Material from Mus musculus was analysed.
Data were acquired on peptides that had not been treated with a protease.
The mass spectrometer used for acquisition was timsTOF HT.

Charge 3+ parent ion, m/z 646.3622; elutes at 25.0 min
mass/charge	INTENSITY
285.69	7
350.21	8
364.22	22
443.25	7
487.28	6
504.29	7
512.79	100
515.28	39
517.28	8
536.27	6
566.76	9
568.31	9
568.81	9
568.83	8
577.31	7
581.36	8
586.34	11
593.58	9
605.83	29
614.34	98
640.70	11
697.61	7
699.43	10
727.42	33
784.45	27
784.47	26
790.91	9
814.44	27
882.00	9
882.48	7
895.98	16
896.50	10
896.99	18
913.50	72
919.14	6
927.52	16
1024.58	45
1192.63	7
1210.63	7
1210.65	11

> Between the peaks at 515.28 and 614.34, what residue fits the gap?
That is a gap of 99.06, so it matches valine (V) (residue mass 99.07).

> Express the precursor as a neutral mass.
It is 1936.065 Da, since (m/z − 1.00728) × 3 gives that value.

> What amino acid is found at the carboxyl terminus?
Lysine, K.

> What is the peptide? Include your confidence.
RIMNVIGEPIDERGPIK
Confidence: confident

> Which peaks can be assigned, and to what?
- y5^2, 285.69
- y6^2, 350.21
- y7, 814.44
- y8, 927.52
- y9, 1024.58
- y9^2, 512.79
- y10^2, 577.31
- y11, 1210.65
- y11^2, 605.83
- b4, 515.28
- b5, 614.34
- b6, 727.42
- b6^2, 364.22
- b7, 784.45
- b8, 913.50
- b14^2, 790.91
- b16^2, 895.98
- y10-18^2, 568.31
- y11-18, 1192.63
- y16-17^2, 882.48
- a4, 487.28
- a6, 699.43
- y10-18^2 isotope, 568.81

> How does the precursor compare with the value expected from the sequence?
Calculation gives m/z 646.3594, hence an error of +4.3 ppm.

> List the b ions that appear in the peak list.
b4, b5, b6, b7, b8, b14 and b16.

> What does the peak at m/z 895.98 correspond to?
Ion b16^2 is the peak at m/z 895.98: the first 16 residues (RIMNVIGEPIDERGPI), charge 2+.

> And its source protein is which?
ATP synthase F(1) complex catalytic subunit beta, mitochondrial (Atp5f1b, P56480), residues 143 to 159.